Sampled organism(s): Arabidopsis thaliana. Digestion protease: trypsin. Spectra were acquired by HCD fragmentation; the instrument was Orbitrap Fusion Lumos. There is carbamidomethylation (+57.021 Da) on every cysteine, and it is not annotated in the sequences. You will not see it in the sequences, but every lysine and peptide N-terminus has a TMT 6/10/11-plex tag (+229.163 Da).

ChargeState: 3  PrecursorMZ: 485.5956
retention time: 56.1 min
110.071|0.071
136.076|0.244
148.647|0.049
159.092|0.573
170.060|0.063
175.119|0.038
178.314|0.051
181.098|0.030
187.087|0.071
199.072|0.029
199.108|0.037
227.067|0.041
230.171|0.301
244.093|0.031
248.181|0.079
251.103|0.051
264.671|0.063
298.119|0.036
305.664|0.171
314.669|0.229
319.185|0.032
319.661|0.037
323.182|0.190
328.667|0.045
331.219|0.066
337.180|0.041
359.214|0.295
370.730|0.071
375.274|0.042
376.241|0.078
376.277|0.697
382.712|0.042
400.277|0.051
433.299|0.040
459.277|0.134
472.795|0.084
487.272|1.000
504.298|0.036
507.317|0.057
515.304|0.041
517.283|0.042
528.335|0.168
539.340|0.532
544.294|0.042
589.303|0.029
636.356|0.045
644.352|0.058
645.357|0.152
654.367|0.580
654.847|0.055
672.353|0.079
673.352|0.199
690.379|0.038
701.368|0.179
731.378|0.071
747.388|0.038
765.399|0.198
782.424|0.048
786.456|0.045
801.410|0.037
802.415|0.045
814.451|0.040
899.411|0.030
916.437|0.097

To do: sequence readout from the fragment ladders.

For precursor m/z 485.5956 and charge 3+: neutral mass 1453.765 Da.

The y ions, taken from the C-terminus, build up from water plus a proton (19.018):
y1 376.277: +357.259 = K(+229.16)
y2 539.340: +163.063 = Y
y3 654.367: +115.027 = D
y4 782.424: +128.057 = Q
Gap from the last y ion to MH+: 672.35 = a stretch of undetermined residues

b series, read from the N-terminus, starting from a proton (1.007):
b1 359.214: +358.207 = E with the terminal +229.16
b2 487.272: +128.058 = Q
b3 673.352: +186.080 = W
b4 801.410: +128.058 = Q
b5 916.437: +115.027 = D
Last b ion to whole peptide (MH+, less water): 520.32 = a mass that would fit K(+229.16) + Y

Matched peptide: EQWQDYK. Calculated mass: 1453.761 Da.

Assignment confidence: very strong, 99%
Fragment annotation: {"Y immonium": 136.08, "W immonium": 159.09, "whole tag": 230.17, "internal QD": 244.09, "a1": 331.22, "b1": 359.21, "y1": 376.28, "y4-H2O 2+": 382.71, "a2": 459.28, "b2": 487.27, "y2": 539.34, "y3-H2O": 636.36, "a3": 645.36, "y3": 654.37, "b3": 673.35, "y4-NH3": 765.40, "y4": 782.42, "b4": 801.41, "b5-NH3": 899.41, "b5": 916.44}